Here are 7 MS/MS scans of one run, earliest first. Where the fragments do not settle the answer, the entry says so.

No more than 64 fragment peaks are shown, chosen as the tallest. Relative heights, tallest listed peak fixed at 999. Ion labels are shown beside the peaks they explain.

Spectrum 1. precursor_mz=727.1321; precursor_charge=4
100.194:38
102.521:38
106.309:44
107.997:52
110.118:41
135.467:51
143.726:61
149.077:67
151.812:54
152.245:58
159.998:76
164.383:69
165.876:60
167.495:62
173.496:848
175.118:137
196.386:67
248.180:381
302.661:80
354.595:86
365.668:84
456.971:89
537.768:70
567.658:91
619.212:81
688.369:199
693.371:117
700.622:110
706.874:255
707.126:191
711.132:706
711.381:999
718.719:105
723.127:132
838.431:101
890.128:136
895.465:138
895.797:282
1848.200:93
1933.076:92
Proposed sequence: none found

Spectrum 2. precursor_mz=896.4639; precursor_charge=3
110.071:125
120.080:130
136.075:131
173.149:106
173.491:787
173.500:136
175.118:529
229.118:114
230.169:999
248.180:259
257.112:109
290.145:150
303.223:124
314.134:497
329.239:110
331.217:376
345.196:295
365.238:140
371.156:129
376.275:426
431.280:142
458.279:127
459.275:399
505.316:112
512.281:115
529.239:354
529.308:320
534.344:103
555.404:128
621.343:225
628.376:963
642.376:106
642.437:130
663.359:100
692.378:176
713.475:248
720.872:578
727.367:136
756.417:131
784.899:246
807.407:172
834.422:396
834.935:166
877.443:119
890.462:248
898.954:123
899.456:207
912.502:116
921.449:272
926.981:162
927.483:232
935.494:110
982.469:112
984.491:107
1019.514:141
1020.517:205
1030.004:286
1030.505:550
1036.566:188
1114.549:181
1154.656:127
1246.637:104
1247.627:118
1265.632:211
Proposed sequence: not identified

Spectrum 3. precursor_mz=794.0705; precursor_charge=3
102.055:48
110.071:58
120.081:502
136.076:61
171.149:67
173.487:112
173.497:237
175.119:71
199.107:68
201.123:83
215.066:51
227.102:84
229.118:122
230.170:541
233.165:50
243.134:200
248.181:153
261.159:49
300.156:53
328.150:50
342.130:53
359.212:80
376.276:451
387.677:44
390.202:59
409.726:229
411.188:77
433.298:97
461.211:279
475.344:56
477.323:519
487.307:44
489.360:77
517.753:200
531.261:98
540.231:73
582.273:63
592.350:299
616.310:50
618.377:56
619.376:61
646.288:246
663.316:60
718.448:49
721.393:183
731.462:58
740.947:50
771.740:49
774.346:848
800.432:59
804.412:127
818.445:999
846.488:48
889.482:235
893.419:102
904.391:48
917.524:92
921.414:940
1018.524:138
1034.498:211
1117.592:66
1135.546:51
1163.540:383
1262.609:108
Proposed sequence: no confident match
Several fragments fit a peptide of similar m/z: [TMT6plex]-EGDDQFLEVVEAPEDTK[TMT6plex], 3+, precursor 793.74. Ions: y1+ 376.276, y2+ 477.323, b3+ 531.261, y3+ 592.350, b4+ 646.288, y4+ 721.393, b5+ 774.346, y5+ 818.445, y6+ 889.482, b6+ 921.414, y7+ 1018.524, b7+ 1034.498, y8+ 1117.592, b8+ 1163.540, b9+ 1262.609

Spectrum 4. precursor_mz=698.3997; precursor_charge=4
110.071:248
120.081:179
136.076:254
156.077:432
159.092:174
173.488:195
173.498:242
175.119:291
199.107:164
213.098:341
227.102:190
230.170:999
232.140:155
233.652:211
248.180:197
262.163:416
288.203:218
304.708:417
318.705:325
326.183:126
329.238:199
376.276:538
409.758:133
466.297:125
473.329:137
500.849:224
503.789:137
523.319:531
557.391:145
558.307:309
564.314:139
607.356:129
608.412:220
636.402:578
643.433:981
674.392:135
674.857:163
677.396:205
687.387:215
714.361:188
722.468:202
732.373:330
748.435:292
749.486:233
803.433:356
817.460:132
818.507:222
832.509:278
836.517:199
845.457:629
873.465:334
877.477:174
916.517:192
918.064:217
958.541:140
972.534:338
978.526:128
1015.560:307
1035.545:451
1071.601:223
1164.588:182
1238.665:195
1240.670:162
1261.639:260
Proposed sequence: unidentified

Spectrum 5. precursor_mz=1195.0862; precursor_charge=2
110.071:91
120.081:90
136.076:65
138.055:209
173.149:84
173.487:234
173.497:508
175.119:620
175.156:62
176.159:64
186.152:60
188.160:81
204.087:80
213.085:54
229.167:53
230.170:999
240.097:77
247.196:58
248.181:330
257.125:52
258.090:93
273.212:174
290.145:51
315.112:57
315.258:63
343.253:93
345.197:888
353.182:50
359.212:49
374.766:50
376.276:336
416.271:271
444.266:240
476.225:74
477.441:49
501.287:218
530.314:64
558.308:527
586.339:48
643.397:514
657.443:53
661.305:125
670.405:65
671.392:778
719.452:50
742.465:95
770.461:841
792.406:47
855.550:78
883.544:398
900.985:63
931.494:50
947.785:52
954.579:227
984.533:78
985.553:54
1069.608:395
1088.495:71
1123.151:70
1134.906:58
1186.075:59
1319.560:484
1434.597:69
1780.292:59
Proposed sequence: unknown

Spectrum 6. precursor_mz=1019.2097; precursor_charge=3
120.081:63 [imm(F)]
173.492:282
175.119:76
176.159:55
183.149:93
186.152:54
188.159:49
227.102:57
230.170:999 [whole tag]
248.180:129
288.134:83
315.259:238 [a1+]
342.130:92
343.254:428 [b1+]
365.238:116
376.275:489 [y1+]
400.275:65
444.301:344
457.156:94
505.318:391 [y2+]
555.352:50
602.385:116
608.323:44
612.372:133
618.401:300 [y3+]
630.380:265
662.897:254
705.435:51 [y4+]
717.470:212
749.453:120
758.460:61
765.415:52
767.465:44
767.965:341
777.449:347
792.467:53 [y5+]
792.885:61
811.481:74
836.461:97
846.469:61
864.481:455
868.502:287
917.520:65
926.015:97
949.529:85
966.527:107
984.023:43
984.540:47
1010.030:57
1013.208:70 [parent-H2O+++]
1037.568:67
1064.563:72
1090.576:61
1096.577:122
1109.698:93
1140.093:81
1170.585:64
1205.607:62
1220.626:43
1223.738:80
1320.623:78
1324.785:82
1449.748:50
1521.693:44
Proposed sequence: [TMT6plex]-IRDVEHFFM[Oxidation]C[Carbamidomethyl]LLAIC[Carbamidomethyl]ISSLEK[TMT6plex] (confidence 0.75)

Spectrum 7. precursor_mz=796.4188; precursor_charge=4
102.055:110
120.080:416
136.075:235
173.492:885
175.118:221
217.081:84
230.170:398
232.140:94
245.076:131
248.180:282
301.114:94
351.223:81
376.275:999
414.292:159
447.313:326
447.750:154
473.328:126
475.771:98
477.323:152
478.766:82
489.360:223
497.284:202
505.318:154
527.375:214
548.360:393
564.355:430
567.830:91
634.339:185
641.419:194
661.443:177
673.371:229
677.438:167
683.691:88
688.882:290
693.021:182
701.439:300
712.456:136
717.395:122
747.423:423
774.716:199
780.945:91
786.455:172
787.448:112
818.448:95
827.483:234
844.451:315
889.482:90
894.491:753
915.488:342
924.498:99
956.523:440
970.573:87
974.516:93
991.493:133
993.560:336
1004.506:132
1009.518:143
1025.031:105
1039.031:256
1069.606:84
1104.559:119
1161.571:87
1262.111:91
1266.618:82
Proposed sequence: no peptide assigned

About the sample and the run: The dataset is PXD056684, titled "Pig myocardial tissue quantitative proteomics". The sample material stems from Sus scrofa domesticus. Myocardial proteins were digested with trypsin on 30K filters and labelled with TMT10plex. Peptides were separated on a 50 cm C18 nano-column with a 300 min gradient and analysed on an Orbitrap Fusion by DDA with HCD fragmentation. The sample: strain: Large White; material: myocardial tissue. Proteins were cut into peptides with trypsin. Peptides were fragmented with HCD and the spectra were recorded on Orbitrap Fusion.